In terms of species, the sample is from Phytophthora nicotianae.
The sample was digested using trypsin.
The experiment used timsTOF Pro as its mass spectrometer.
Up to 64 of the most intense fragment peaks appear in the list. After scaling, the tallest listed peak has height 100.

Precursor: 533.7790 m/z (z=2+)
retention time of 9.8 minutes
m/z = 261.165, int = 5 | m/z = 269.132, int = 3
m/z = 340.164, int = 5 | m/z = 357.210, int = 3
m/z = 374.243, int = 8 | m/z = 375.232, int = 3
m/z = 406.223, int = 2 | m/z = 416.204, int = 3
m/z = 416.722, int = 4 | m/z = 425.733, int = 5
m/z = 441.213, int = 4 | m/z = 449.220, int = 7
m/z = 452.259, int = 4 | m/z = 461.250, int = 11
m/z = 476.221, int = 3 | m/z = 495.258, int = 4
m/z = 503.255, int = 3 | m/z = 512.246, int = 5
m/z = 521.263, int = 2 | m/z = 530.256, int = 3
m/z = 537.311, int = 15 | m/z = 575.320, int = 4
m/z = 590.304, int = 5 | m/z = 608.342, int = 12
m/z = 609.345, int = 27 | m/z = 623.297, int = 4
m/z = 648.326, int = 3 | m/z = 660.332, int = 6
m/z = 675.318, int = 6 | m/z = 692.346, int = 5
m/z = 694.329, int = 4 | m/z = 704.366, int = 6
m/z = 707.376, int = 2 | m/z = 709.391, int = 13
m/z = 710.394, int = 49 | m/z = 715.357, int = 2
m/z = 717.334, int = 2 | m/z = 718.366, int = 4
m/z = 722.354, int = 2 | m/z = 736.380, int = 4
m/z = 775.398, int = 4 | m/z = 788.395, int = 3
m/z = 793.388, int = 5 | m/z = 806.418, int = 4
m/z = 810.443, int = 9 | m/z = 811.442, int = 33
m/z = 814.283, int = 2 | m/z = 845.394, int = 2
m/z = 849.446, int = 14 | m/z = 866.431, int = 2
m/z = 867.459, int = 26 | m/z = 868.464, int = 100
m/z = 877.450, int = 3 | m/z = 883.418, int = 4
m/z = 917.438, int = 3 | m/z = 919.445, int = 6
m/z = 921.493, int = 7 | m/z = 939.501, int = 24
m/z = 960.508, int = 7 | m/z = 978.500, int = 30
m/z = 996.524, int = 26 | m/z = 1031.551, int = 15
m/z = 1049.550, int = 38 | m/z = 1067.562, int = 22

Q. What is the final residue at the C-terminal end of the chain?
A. Lysine (K)

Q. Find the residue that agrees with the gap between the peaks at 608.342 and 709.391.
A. Peak-to-peak difference 101.049; matches threonine (T), residue mass 101.048.

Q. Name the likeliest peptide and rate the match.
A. AGAGTTAYLNK
Certainty: secure, 99%

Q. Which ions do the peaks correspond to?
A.
340.164 → b5-H2O
357.210 → y3-NH3
374.243 → y3
441.213 → b6-H2O
512.246 → b7-H2O
530.256 → b7
537.311 → y4
608.342 → y5
675.318 → b8-H2O
709.391 → y6
788.395 → b9-H2O
806.418 → b9
810.443 → y7
849.446 → y8-H2O
867.459 → y8
978.500 → y10-NH3

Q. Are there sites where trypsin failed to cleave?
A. Missed sites: 0.

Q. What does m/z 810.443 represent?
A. The peak at m/z 810.443 comes from y7, that is, the last 7 residues (TTAYLNK), charge 1+.

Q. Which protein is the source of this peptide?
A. Uncharacterized protein (AM587_10008044, A0A0W8BV22), residues 93 to 103 (shared; other genes: 4).

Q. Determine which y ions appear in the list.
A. y3, y4, y5, y6, y7 and y8.